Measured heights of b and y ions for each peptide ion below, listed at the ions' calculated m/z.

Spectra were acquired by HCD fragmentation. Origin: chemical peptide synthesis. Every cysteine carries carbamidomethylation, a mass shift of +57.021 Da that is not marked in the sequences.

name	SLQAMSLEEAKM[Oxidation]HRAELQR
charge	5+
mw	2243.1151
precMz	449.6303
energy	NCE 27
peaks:
175.1190 : 7 "y1"
201.1234 : 18 "b2"
419.2278 : 28 "y10+++"
455.2543 : 12 "y7++"
462.2420 : 22 "y11+++"
505.2562 : 91 "y12+++"
528.7720 : 17 "y8++"
531.2595 : 12 "b5"
542.9509 : 42 "y13+++"
571.9615 : 100 "y14+++"
592.8195 : 13 "y9++"
615.6417 : 9 "y15+++"
616.3413 : 11 "y5"
618.2916 : 18 "b6"
628.3380 : 19 "y10++"
692.8593 : 18 "y11++"
731.3756 : 6 "b7"
757.3806 : 19 "y12++"

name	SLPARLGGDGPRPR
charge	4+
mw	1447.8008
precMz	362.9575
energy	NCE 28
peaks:
175.1190 : 1 "y1"
201.1234 : 5 "b2"
263.1664 : 1 "y4++"
272.1717 : 2 "y2"
291.6772 : 56 "y5++"
349.1906 : 1 "y6++"
360.8722 : 1 "y10+++"
377.7014 : 1 "y7++"
384.5513 : 9 "y11+++"
406.2121 : 2 "y8++"
416.9022 : 100 "y12+++"
454.5969 : 1 "y13+++"
462.7485 : 2 "b10++"
462.7541 : 2 "y9++"
511.2749 : 1 "b11++"
540.8047 : 1 "y10++"
576.3232 : 1 "y11++"

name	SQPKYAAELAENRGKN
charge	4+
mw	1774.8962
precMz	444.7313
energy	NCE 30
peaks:
131.0815 : 24 "y2++"
133.0608 : 100 "y1"
216.0979 : 58 "b2"
394.7041 : 24 "y7++"
441.2456 : 9 "b4"
451.2462 : 28 "y8++"
488.5916 : 11 "y13+++"
515.7675 : 11 "y9++"
520.9425 : 43 "y14+++"
530.2771 : 8 "b10++"
551.2860 : 31 "y10++"
586.8046 : 12 "y11++"
588.3212 : 22 "y5"
604.3090 : 7 "b5"
668.3362 : 44 "y12++"
717.3638 : 26 "y6"
732.3837 : 25 "y13++"
788.4009 : 39 "y7"
901.4850 : 12 "y8"
1101.5647 : 7 "y10"